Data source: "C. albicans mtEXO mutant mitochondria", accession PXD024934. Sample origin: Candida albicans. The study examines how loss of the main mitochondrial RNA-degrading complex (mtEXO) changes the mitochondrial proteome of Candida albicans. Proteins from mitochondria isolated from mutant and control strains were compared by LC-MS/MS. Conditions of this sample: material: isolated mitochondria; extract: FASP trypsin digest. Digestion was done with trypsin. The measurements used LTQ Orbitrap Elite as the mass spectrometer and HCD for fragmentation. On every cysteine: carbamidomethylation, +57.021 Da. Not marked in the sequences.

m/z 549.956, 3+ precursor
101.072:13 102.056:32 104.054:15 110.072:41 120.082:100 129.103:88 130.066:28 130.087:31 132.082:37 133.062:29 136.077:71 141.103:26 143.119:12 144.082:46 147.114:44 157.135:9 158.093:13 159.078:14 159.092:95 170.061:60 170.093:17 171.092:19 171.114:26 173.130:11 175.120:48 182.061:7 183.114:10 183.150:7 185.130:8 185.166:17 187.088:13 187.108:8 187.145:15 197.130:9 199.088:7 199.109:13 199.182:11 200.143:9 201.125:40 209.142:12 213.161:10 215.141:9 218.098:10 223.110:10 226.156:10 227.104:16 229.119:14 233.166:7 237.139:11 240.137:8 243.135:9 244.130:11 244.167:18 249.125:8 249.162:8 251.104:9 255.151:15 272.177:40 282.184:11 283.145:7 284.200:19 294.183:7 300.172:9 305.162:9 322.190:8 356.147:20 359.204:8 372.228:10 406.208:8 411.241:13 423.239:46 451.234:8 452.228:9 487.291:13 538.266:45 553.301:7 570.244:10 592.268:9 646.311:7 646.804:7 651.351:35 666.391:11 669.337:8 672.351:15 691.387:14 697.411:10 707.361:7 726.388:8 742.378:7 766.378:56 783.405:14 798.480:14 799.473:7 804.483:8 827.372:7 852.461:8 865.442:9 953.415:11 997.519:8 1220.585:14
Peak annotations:
102.056,immonium E
120.082,immonium F
158.093,y1-NH3
159.092,immonium W
175.120,y1
272.177,a2
300.172,b2
305.162,y2-NH3
322.190,y2
356.147,int. PEE
406.208,y3-NH3
411.241,b3-NH3
423.239,y3
538.266,y4
570.244,int. PEEVD
651.351,y5
766.378,y6
783.405,b6
865.442,y7
1220.585,y10
Possible identities:
1. WLKPEEVDLDTFR: 0.99
PTMs: none
Monoisotopic mass: 1646.8304 Da
Intensity explained: 33%
Cleavages seen: 9 of 12
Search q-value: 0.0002
Protein: Dip5p (DIP5, A0A1D8PCR4)
Precursor neutral mass: 1646.846 Da
Residues whose order the peaks leave open: W1-L2, P4-E6